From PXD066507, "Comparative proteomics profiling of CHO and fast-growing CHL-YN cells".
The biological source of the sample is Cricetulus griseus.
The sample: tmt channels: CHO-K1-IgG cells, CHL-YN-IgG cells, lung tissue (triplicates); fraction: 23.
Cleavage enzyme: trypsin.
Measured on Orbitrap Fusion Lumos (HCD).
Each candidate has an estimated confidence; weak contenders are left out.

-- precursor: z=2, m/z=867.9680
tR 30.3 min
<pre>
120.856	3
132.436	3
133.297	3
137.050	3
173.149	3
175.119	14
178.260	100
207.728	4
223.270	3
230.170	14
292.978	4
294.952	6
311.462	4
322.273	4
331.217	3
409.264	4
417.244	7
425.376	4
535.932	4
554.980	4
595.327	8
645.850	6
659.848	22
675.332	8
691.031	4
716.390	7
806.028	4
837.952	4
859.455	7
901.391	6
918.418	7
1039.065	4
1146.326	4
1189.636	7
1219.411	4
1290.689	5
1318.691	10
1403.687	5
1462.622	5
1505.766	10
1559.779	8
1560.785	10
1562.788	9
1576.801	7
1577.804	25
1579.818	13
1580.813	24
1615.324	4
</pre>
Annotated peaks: y1+ +R at 175.119, y3+ +LE at 417.244, y5+ +EE at 675.332, y7+ +NE at 918.418, b1+ +[TMT6plex]-T at 331.217, b6+ at 1189.636, b6++ at 595.327, b7+ +E at 1318.691, b7++ at 659.848, b8++ +L at 716.390, y7-NH3+ at 901.391, a7+ at 1290.689, precursor-NH3++ at 859.455, cleaved tag at 230.170
Plausible peptides:
#1 [TMT6plex]-TK[TMT6plex]ENEEELER - 0.99
Modifications: a TMT 6/10/11-plex tag on the N-terminus and a TMT 6/10/11-plex tag on K2
Molecular formula: C67[13C]8H125N17[15N]2O27
Mass error: +0.8 ppm
Backbone bonds with an ion: 7 of 9
Order taken from the database: K2-E3, N4-E5